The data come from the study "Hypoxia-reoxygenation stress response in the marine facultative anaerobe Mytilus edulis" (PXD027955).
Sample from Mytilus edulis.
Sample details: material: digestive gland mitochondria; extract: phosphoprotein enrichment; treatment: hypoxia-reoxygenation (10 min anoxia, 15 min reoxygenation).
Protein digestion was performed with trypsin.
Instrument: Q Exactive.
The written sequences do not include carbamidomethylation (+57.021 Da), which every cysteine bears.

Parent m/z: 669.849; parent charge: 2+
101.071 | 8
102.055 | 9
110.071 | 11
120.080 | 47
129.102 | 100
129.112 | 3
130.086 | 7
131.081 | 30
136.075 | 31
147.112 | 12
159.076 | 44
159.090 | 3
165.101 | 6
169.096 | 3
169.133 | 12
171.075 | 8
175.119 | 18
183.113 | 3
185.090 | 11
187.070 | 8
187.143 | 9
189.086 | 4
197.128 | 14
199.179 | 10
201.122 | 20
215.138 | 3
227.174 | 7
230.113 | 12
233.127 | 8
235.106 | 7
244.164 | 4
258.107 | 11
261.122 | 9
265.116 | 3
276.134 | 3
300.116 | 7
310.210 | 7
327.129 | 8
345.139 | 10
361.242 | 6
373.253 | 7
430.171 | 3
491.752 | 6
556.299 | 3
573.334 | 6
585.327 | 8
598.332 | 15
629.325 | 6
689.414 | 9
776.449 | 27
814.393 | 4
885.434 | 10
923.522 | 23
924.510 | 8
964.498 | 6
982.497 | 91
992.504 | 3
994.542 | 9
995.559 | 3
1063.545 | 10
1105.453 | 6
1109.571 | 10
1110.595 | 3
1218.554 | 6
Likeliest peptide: SAADAFSSLQTIK - confident, 99%
Molecular formula: C58H95N15O21 | Calculated monoisotopic mass: 1337.6827 Da | Backbone bonds with an ion: 8 of 12 | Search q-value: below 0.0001 | Protein: Sjoegren syndrome/scleroderma autoantigen 1 (MEDL_18236, A0A8S3R7M4) | Protein positions: 291-303 | Species: Mytilus edulis
Annotation:
imm. Q: 101.071
imm. F: 120.080
y1-H2O: 129.102
y1-NH3: 130.086
a2: 131.081
y1: 147.112
b2: 159.076
b3: 230.113
internal AAD: 258.107
b4-H2O: 327.129
b4: 345.139
y3: 361.242
y6: 689.414
y7: 776.449
y8: 923.522
y9: 994.542
y10: 1109.571